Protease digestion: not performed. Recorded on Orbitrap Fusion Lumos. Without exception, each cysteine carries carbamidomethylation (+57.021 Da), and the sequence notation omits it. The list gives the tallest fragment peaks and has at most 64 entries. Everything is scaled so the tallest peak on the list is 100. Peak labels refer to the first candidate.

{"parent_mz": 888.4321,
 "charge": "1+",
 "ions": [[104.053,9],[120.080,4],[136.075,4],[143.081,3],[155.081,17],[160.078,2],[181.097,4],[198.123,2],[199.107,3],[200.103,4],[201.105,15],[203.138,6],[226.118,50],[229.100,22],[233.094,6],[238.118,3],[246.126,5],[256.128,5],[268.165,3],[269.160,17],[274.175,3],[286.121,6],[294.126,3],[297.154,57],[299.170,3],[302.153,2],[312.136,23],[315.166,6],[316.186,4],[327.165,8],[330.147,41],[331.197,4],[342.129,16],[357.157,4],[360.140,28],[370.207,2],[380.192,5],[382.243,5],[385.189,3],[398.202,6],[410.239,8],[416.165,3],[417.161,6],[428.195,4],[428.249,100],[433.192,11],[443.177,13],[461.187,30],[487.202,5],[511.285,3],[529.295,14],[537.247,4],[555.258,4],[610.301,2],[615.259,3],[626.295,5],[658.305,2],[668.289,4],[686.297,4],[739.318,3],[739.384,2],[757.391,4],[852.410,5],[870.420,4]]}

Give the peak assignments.
203.138 y2, 274.175 y3, 331.197 y4, 428.249 y5, 529.295 y6, 757.391 y8, 229.100 b2, 360.140 b3, 461.187 b4, 615.259 b6, 686.297 b7, 511.285 y6-H2O, 739.384 y8-H2O, 443.177 b4-H2O, 668.289 b7-H2O, 739.318 b8-H2O, 201.105 a2, 433.192 a4, 658.305 a7, 870.420 precursor-H2O, 143.081 internal AA, 155.081 internal PG, 181.097 internal TP-H2O, 199.107 internal TP, 200.103 internal GAA, 226.118 internal PGA, 233.094 internal MT, 238.118 internal TPG-H2O, 256.128 internal TPG, 297.154 internal PGAA, 312.136 internal PMT-H2O, 327.165 internal TPGA, 330.147 internal PMT, 555.258 internal PMTPGA, 104.053 imm M

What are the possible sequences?
MPMTPGAAL
ID confidence: 99%
Lower-ranked matches: none in contention

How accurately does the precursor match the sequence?
Taking 888.4318 as the calculated m/z, the error equals +0.4 ppm.

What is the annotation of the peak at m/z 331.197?
m/z 331.197: y4, the last 4 residues (GAAL), charge 1+.